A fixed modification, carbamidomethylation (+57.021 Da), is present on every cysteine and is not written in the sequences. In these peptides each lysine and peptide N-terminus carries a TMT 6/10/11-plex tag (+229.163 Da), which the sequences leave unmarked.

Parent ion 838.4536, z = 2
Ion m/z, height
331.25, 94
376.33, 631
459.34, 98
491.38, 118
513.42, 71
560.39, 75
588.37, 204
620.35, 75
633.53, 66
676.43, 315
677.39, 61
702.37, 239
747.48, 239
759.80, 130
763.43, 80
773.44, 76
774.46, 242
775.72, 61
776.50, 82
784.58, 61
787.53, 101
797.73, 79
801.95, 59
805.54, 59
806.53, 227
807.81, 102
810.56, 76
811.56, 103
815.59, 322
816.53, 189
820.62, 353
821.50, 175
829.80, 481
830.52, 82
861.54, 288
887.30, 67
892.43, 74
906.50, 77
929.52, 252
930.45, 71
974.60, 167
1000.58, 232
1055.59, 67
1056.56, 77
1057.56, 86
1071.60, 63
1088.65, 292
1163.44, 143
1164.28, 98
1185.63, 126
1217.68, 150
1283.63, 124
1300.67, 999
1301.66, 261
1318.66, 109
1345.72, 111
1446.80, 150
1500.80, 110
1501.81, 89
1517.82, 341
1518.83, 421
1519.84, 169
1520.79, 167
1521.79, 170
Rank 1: TQENLNAGQDK (0.99)
Formula: C64[13C]8H120N18[15N]2O25
Theoretical neutral mass: 1674.8943 Da
Error: -1.0 ppm
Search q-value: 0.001
Neutral mass: 1674.893 Da
Cleavage: one end was not made by the enzyme
Annotated peaks: 1300.67 [b10], 376.33 [y1], 829.80 [prec-H2O++], 815.59 [b5], 676.43 [y4], 1088.65 [y8], 861.54 [y6], 1301.66 [b10 M+1], 929.52 [b6], 747.48 [y5], 702.37 [b4], 1000.58 [b7], 588.37 [b3], 816.53 [b5 M+1], 974.60 [y7], 1217.68 [y9], 1185.63 [b9], 1283.63 [b10-NH3], 491.38 [y2], 1345.72 [y10], 787.53 [a5], 459.34 [b2], 331.25 [b1], 1057.56 [b8], 560.39 [a3], 930.45 [b6 M+1], 1071.60 [y8-NH3], 677.39 [y4 M+1]

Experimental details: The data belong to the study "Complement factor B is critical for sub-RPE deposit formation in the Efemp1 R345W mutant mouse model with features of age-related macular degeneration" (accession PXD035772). The sample comes from Mus musculus. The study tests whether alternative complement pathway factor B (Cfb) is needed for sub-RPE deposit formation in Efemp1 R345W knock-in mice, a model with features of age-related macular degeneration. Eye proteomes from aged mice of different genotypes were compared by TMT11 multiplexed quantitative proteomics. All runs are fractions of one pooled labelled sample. Cleaved with trypsin. Fragmentation: CID; instrument: Orbitrap Fusion Lumos. Low-resolution MS/MS; allow 0.5 m/z on fragment masses.